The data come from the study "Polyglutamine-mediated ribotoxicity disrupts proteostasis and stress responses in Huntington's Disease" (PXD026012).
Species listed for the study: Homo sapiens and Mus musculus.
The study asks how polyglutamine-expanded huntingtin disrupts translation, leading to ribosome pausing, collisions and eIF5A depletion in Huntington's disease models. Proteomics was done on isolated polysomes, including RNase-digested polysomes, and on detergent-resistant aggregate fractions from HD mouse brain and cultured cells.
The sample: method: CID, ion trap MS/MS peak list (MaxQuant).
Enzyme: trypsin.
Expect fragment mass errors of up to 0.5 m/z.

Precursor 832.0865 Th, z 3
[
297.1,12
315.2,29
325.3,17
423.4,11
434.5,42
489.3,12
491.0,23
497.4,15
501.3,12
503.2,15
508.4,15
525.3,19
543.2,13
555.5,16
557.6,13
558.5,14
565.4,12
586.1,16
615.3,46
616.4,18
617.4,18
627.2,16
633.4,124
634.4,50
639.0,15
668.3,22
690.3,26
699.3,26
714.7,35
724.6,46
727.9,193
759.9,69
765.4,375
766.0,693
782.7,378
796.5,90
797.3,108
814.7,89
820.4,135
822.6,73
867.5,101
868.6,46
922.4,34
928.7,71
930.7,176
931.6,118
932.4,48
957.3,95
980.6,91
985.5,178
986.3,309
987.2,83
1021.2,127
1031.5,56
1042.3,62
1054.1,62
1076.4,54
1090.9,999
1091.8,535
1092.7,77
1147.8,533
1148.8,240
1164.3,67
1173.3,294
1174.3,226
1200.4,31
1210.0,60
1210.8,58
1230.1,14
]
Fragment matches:
- y15^2, 928.7
- y16^2, 957.3
- y17^2, 985.5
- y18^2, 1042.3
- y19^2, 1090.9
- y20^2, 1147.8
- y20^3, 765.4
- b3, 315.2
- b13^2, 714.7
- b15^2, 814.7
- y12-18^2, 699.3
- y13-18^2, 796.5
- b9-18, 867.5
- b9-18 13C, 868.6
Rank 1: SINPLGGFVH[Carbamidomethyl]YGEVTNDFVMLK
How sure: 20%
Lower-ranked matches: SINPLGGFVHYGE[Carbamidomethyl]VTNDFVMLK (prob. 15%); none of these (prob. 65%)
The site of the modification is ambiguous.
Precursor neutral mass: 2493.238 Da